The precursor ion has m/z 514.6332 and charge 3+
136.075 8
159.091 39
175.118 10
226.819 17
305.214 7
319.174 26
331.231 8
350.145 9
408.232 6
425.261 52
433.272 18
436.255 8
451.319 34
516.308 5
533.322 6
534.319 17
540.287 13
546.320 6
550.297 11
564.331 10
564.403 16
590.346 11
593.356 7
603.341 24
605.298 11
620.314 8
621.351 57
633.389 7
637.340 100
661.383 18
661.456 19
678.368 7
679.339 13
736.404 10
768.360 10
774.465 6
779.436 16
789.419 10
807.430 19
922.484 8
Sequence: [TMTpro]-MNETTPLK[TMTpro] (secure, 99%)
Mods: a TMTpro tag on the N-terminus and a TMTpro tag on K8 | Monoisotopic mass: 1540.8780 Da | Share of listed intensity explained: 17% | Backbone bonds with an ion: 6 of 7 | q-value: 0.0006 | From protein: GTPase HflX (hflX, Q6MIB6) | Residues: 1-8 | Stretches of unproven order: none
Fragment annotation: 305.214 (cleaved tag) | 331.231 (y3^2+) | 436.255 (b1) | 451.319 (y1) | 550.297 (b2) | 564.403 (y2) | 661.456 (y3) | 679.339 (b3)
Looks chimeric with: [TMTpro]-LDGALYNQSTR [z=3] - 175.118 (y1) | 533.322 (b2) | 590.346 (b3) | 605.298 (y5) | 661.383 (b4) | 768.360 (y6) | 774.465 (b5)

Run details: The analysed material came from Bdellovibrio bacteriovorus HD100. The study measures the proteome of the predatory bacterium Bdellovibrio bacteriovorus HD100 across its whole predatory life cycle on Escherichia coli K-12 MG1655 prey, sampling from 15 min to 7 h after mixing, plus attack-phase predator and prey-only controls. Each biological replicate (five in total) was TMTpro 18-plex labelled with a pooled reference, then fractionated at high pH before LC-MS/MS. Digestion: trypsin. The instrument used was Orbitrap Fusion Lumos.